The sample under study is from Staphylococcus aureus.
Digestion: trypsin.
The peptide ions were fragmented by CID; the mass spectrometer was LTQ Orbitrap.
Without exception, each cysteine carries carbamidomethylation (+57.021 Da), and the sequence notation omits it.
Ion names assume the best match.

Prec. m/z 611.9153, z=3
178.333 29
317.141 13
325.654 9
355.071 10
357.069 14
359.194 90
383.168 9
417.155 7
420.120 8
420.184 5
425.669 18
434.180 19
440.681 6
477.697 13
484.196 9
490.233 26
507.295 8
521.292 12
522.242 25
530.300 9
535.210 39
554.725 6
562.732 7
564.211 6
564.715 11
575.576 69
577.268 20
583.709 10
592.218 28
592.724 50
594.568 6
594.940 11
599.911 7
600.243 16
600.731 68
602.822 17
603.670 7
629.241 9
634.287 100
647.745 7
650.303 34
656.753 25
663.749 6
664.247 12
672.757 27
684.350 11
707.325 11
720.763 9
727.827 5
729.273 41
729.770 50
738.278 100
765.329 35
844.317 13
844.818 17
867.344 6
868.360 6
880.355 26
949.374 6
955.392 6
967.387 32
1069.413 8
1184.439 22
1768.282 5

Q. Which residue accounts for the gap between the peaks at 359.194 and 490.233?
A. Subtraction gives 131.039, which matches the residue mass of methionine (M) (131.040).

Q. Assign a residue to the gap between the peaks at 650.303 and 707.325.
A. The two peaks differ by 57.022; this matches glycine (G), residue mass 57.021.

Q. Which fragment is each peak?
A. 359.19 is y3, 490.23 is y4, 577.27 is y5, 634.29 is y6, 765.33 is y7, 383.17 is y7++, 880.36 is y8, 440.68 is y8++, 967.39 is y9, 484.20 is y9++, 564.21 is y10++, 1184.44 is y11, 592.72 is y11++, 656.75 is y12++, 522.24 is b5, 650.30 is b6, 325.65 is b6++, 707.33 is b7, 434.18 is b8++, 477.70 is b9++, 1069.41 is b10, 535.21 is b10++, 600.73 is b11++, 629.24 is b12++, 672.76 is b13++, 738.28 is b14++, 844.32 is b16++, 949.37 is y9-H2O, 647.75 is y12-H2O++, 317.14 is b6-NH3++, 425.67 is b8-NH3++, 592.22 is b11-NH3++, 663.75 is b13-H2O++, 664.25 is b13-NH3++, 729.27 is b14-H2O++, 729.77 is b14-NH3++, 420.12 is GCSD internal, 844.82 is b16++ iso1

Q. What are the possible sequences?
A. GHNNVQGCSDMGSMPDK (confidence 99%)

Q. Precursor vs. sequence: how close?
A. Theory gives m/z 611.9153; the error is then 0.0 ppm.